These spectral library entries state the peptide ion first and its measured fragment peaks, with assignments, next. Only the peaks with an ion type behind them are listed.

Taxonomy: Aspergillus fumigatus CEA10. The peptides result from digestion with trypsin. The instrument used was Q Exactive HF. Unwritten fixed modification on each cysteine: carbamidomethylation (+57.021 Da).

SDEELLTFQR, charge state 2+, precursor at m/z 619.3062
(120.08 100) [F immonium] (175.12 96) [y1] (551.30 84) [y4] (664.38 65) [y5]
(203.07 61) [b2] (777.46 43) [y6] (259.09 35) [EE internal] (906.50 31) [y7]
(450.24 29) [y3] (175.07 28) [a2] (245.08 25) [DE internal] (332.11 23) [b3]
(215.14 23) [LT internal] (241.08 21) [EE-H2O internal] (303.18 17) [y2] (286.15 15) [y2-NH3]
Chance of being right: 0.99